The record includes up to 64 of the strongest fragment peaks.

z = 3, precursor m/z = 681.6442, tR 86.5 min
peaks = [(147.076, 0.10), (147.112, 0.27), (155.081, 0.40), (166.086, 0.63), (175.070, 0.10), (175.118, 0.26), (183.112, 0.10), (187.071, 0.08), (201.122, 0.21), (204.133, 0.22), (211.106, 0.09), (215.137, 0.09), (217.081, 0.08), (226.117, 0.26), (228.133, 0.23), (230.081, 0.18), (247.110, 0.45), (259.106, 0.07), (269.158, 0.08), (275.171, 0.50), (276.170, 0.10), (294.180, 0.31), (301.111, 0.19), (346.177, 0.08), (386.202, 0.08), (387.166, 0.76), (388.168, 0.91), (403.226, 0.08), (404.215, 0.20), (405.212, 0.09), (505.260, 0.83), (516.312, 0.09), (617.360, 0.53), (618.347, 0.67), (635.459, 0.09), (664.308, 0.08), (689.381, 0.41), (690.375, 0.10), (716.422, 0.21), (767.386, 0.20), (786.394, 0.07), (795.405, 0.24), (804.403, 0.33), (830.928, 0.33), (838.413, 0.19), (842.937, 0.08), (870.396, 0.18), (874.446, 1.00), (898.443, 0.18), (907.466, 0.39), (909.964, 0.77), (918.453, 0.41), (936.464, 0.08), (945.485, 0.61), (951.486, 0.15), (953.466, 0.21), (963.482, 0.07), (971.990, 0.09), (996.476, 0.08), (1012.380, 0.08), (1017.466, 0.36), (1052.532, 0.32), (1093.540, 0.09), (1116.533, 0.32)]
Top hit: SSSGYQGETDLNDAITEAGK
Certainty: firm
PTMs: none
Cleavages seen: 11 of 19
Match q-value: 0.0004
Observed mass: 2041.911 Da
Assignments: 147.076 a2, 147.112 y1, 175.070 b2, 204.133 y2, 275.171 y3, 301.111 b4-H2O, 386.202 y4-H2O, 404.215 y4, 505.260 y5, 618.347 y6, 689.381 y7, 786.394 y8-H2O, 804.403 y8, 918.453 y9, 1012.380 b10

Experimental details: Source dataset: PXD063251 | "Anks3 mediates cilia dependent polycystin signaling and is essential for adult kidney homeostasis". The sample was prepared from Mus musculus. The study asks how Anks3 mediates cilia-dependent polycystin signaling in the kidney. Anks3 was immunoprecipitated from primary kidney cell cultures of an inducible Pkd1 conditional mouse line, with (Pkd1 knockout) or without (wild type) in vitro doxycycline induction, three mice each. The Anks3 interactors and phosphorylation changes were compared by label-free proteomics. The protease here was trypsin. Acquired on Q Exactive Plus.